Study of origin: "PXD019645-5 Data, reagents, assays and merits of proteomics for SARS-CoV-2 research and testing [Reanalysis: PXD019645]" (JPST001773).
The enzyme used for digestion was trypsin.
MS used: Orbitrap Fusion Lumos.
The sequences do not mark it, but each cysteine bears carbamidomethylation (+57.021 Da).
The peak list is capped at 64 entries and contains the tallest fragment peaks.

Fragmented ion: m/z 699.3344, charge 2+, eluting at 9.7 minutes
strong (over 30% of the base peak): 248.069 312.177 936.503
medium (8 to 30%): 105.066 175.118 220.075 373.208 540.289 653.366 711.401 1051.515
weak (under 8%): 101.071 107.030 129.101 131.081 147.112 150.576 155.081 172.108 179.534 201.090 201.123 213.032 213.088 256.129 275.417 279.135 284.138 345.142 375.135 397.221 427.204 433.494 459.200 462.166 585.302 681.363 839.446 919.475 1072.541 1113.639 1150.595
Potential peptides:
#1 SCVDPWLLDHR	0.99
Mods: only the fixed ones
Chemical formula: C61H92N18O18S
Calculated monoisotopic mass: 1396.6558 Da
Bond coverage: 9 of 10
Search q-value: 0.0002
Neutral mass: 1396.654 Da
Ion assignments:
ion	m/z
y1	175.118
DP internal	213.088
a2	220.075
b2	248.069
PW internal	284.138
y2	312.177
CVD internal	375.135
PWL internal	397.221
y3	427.204
b4	462.166
y4	540.289
y5	653.366
y6	839.446
y7-NH3	919.475
y7	936.503
y8	1051.515
y9	1150.595